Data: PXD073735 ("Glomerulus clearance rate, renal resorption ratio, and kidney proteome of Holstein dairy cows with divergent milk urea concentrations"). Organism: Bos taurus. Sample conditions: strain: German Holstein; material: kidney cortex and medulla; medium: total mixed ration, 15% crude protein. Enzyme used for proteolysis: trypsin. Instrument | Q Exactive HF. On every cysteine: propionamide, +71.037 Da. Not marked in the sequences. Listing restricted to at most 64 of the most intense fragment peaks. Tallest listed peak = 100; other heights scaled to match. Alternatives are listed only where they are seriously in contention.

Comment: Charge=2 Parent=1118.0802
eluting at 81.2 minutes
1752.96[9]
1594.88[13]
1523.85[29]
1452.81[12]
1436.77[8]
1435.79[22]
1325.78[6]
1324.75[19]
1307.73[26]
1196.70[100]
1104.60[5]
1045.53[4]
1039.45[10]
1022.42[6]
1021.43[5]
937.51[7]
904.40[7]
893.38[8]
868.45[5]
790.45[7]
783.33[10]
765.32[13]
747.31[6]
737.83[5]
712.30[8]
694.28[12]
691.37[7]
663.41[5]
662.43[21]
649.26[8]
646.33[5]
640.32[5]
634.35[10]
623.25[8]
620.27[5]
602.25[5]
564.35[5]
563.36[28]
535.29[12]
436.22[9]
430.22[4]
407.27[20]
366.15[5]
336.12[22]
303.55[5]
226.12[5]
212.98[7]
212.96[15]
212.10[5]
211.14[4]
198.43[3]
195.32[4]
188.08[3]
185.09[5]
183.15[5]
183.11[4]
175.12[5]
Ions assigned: 226.12 = int. QP | 336.12 = b3 | 407.27 = y3 | 436.22 = int. PD[Dehydrated]GLA | 535.29 = int. PD[Dehydrated]GLAV | 563.36 = y5 | 623.25 = b6-H2O | 662.43 = y6 | 694.28 = b7-H2O | 712.30 = b7 | 765.32 = b8-H2O | 783.33 = b8 | 893.38 = b9-H2O | 1021.43 = b10-H2O | 1022.42 = b10-NH3 | 1039.45 = b10 | 1196.70 = y12 | 1307.73 = y13-NH3 | 1324.75 = y13 | 1435.79 = y14-NH3 | 1452.81 = y14 | 1523.85 = y15 | 1594.88 = y16 | 1752.96 = y18
Proposed sequence: YGDFGTAAQQPD[Dehydrated]GLAVVGVFLK (very weak, 35%)